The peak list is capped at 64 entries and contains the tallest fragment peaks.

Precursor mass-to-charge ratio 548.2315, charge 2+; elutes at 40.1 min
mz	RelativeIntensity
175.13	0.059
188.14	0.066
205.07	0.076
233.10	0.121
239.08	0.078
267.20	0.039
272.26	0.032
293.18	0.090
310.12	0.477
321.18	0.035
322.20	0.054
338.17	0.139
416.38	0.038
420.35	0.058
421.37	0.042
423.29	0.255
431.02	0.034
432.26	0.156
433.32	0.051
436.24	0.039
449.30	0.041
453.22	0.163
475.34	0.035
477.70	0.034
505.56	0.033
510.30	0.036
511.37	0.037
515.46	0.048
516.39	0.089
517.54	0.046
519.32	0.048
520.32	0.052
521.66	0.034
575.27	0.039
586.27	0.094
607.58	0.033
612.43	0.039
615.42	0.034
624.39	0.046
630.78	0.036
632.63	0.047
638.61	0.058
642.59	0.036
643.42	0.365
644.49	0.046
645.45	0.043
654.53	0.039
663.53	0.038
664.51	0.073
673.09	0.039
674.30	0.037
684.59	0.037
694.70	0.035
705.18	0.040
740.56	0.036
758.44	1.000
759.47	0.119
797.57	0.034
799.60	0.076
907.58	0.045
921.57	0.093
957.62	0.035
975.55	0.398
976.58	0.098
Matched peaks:
- 175.13: y1
- 322.20: y2
- 423.29: y3
- 586.27: y4
- 643.42: y5
- 758.44: y6
- 921.57: y7
- 338.17: b2
- 453.22: b3
- 510.30: b4
- 310.12: a2
- 644.49: y5 isotope
- 759.47: y6 isotope
Match: C[+71.0371]YDGYTFR (75%); alternatively none of these (25%)
Observed mass: 1094.448 Da

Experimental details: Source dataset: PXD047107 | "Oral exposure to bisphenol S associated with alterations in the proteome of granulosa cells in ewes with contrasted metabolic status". The sample under study is from Ovis aries. The study examines how chronic oral bisphenol S exposure (0 or 50 µg/kg/day) affects the granulosa cell proteome of ewes on restricted or well-fed diets, in a 2x2 design with 4 pooled biological replicates per group. Conditions of this sample: strain: Ile-de-France; material: granulosa cells from preovulatory follicles; fraction: gel band 1. Protease: trypsin. The data come from LTQ Orbitrap Velos. Fragment m/z values are accurate only to about 0.5.